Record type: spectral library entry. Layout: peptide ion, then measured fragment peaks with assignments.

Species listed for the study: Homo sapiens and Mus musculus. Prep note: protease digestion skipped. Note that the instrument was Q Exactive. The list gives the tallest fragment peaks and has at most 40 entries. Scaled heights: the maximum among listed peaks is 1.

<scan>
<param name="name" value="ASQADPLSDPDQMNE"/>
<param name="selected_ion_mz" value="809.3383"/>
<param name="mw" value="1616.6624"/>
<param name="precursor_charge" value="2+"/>
<moz>101.07 104.05 110.07 129.10 136.08 204.09 213.09 216.10 216.13 225.10 245.08 262.10 269.12 287.13 315.13 341.15 358.17 413.20 455.19 456.17 472.19 473.20 587.21 625.28 683.34 716.25 733.28 752.34 770.37 885.39 961.40 1125.47 1145.48 1163.65 1211.50 1225.54 1468.65 1485.64 1588.74 1616.75</moz>
<I>0.633 0.346 0.684 1.000 0.561 0.356 0.238 0.263 0.255 0.477 0.394 0.764 0.335 0.451 0.450 0.758 0.394 0.717 0.229 0.358 0.232 0.889 0.407 0.292 0.563 0.285 0.991 0.373 0.491 0.420 0.294 0.219 0.436 0.255 0.462 0.233 0.223 0.702 0.221 0.687</I>
<annotation>"" "Imm-M" "" "" "" "" "int(DP)" "int(SQ)" "" "" "y2-NH3" "y2" "b3-H2O" "b3" "int(QAD)" "b4-NH3" "b4" "int(DPLS)" "b5-H2O" "b5-NH3" "int(PDQM)" "b5" "" "int(PLSDPD)" "b7" "y6-NH3" "y6" "" "b8" "b9" "" "" "y10" "" "" "b12" "" "" "" ""</annotation>
</scan>
ID confidence: 99%

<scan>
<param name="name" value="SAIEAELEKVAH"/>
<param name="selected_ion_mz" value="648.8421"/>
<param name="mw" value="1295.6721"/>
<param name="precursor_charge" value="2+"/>
<moz>101.07 102.06 110.07 120.08 129.10 130.05 131.08 133.06 136.08 159.08 173.13 178.05 195.08 210.03 215.14 227.11 227.14 243.13 250.12 272.16 311.14 401.20 448.75 454.28 535.23 563.22 670.38 696.40 731.57 799.42 805.06 821.85 825.43 834.89 871.46 896.48 897.47 1025.51 1070.58 1138.60</moz>
<I>0.162 0.321 0.487 0.291 1.000 0.125 0.125 0.117 0.453 0.234 0.145 0.682 0.130 0.241 0.155 0.199 0.143 0.245 0.124 0.238 0.740 0.155 0.129 0.121 0.120 0.116 0.175 0.185 0.136 0.122 0.120 0.118 0.191 0.128 0.114 0.340 0.125 0.842 0.150 0.363</I>
<annotation>"" "Imm-E" "Imm-H" "" "" "" "a2" "" "" "b2" "" "" "" "" "" "y2" "" "" "" "b3" "" "b4" "y8 2+" "y4" "" "" "" "y6" "" "" "" "" "y7" "" "" "y8" "" "y9" "b10" "y10"</annotation>
</scan>
ID confidence: 99%